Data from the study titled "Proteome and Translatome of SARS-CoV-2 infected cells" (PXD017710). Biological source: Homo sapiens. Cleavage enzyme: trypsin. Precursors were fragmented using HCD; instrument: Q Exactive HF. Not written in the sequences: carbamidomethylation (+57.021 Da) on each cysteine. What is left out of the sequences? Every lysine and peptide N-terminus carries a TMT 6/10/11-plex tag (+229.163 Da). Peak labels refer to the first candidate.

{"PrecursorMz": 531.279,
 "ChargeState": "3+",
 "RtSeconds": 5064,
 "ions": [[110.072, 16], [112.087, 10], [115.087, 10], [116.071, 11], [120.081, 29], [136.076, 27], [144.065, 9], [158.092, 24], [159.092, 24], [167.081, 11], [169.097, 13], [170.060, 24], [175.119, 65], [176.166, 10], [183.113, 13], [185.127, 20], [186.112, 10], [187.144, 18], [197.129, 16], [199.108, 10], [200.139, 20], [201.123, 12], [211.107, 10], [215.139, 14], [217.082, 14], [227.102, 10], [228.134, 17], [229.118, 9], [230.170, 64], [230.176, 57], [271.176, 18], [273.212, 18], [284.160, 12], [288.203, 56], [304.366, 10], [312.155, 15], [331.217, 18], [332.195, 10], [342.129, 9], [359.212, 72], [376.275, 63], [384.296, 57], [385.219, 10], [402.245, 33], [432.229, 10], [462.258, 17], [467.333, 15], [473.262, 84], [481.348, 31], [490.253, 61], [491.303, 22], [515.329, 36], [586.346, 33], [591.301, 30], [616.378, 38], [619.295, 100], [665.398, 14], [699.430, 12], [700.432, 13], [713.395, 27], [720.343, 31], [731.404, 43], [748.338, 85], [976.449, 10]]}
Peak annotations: 175.119: y1 +R; 288.203: y2 +I; 402.245: y3 +N; 515.329: y4 +L; 616.378: y5 +T; 731.404: y6 +D; 359.212: b1 +E; 490.253: b2 +M; 619.295: b3 +E; 748.338: b4 +E; 976.449: b6 +LD; 158.092: y1-NH3; 271.176: y2-NH3; 385.219: y3-NH3; 713.395: y6-H2O; 331.217: a1; 462.258: a2; 591.301: a3; 720.343: a4; 187.144: int(TL-CO); 197.129: int(TL-H2O); 200.139: int(LN-CO); 201.123: int(LD-CO); 215.139: int(TL); 217.082: int(DT); 228.134: int(LN); 229.118: int(LD); 112.087: imm R-NH3; 230.170: whole tag
Putative peptide: EMEELDTLNIR
ID confidence: almost certain
Modified residues: only the fixed ones
Molecular formula: C64[13C]4H115N16[15N]O24S
Matched intensity: 57%
Protein: DDB1- and CUL4-associated factor 6 (DCAF6, Q58WW2)
Location: 695-705
Stretches of unproven order: none